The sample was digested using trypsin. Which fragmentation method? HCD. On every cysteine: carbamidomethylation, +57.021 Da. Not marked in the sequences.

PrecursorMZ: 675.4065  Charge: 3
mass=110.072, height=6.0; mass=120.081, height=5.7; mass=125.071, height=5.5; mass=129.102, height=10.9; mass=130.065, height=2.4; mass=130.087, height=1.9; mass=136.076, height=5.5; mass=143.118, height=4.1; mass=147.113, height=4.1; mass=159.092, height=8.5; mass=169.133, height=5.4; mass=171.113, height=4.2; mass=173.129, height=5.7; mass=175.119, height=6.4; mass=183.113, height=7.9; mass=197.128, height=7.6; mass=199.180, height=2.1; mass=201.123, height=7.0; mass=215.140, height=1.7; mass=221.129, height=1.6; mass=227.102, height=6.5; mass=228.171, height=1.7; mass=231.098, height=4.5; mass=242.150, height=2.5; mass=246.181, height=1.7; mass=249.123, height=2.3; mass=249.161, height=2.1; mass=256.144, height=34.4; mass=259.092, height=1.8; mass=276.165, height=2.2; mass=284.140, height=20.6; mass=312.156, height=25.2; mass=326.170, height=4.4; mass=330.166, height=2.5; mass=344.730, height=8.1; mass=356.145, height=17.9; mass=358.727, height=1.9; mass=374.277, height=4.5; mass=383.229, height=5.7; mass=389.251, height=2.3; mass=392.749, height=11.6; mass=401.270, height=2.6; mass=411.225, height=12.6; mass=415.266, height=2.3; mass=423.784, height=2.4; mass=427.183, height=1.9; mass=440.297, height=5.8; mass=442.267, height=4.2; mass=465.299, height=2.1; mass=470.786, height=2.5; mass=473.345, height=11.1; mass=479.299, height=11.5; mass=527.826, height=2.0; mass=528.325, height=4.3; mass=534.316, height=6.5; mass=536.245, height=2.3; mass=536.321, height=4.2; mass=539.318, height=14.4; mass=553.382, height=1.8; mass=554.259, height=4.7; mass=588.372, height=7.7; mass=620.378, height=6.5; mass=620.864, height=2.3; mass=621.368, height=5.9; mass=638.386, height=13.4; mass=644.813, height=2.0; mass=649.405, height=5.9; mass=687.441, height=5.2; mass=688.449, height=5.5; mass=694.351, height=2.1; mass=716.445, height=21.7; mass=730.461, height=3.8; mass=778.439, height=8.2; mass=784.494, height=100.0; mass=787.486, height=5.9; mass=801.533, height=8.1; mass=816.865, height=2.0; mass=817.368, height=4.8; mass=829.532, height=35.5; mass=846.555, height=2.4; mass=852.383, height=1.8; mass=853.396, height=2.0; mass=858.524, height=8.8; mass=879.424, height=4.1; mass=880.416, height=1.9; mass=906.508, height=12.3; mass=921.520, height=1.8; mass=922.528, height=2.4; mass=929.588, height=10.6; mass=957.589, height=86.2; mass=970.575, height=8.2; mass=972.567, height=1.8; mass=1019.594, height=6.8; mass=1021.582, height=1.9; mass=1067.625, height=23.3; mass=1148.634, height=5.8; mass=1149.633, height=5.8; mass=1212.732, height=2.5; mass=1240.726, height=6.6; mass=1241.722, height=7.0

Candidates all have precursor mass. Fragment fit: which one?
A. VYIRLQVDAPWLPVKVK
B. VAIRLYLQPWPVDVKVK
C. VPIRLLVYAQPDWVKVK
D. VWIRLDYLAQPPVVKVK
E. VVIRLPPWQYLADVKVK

Answer: B

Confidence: confident, 99%
Explained peaks: 147.113 y1, 246.181 y2, 374.277 y3, 473.345 y4, 588.372 y5, 687.441 y6, 784.494 y7, 392.749 y7²⁺, 970.575 y8, 1067.625 y9, 534.316 y9²⁺, 171.113 b2, 440.297 b4, 553.382 b5, 716.445 b6, 358.727 b6²⁺, 829.532 b7, 415.266 b7²⁺, 957.589 b8, 479.299 b8²⁺, 527.826 b9²⁺, 1240.726 b10, 620.864 b10²⁺, 129.102 y1-H2O, 130.087 y1-NH3, 228.171 y2-H2O, 470.786 b8-NH3²⁺, 143.118 a2, 688.449 a6, 801.533 a7, 929.588 a8, 1212.732 a10, 169.133 internal PV-CO, 197.128 internal PV, 242.150 internal LQ, 256.144 internal PW-CO, 284.140 internal PW, 312.156 internal PVD, 411.225 internal PVDV, 442.267 internal VDVK, 539.318 internal PVDVK, 638.386 internal PVDVKV, 694.351 internal PWPVDV, 136.076 imm Y, 159.092 imm W, 1241.722 b10+i